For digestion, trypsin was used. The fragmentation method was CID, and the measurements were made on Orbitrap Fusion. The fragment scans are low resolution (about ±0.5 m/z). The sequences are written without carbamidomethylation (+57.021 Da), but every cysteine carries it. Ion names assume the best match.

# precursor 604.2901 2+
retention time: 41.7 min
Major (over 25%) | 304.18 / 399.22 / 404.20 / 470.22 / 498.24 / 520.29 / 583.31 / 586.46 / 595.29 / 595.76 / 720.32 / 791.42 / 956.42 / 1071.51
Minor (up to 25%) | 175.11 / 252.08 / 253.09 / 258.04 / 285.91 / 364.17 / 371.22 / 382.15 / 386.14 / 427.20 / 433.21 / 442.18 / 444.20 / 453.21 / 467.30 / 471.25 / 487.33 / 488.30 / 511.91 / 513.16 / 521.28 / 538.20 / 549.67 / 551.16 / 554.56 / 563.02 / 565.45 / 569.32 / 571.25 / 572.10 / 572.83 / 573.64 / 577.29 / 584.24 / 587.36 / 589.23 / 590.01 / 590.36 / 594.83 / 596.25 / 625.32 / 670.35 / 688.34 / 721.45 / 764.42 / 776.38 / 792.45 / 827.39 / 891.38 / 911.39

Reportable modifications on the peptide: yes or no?
No.

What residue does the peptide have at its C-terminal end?
It is arginine (R).

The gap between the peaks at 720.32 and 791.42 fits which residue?
The match is alanine (A): gap 71.10, residue mass 71.04.

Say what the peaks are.
y1	175.11
y3	433.21
y4	520.29
y6	720.32
y7	791.42
b5	488.30
b7	688.34
y5-H2O	589.23
y9-H2O^2	487.33
b4-H2O	399.22
b5-H2O	470.22
b6-H2O	583.31
b7-H2O	670.35
y2 or b3	304.18
p-H2O^2	595.29
b5-H2O iso1	471.25
y4 iso1	521.28
b6-H2O iso1	584.24
y6 iso1	721.45
y7 iso1	792.45

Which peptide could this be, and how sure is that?
ESSLALSSEER [confident]

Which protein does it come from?
Uncharacterized protein (AB1Y20_009168, A0AB34K3J9), residues 103 to 113.

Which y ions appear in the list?
y1, y3, y4, y6 and y7.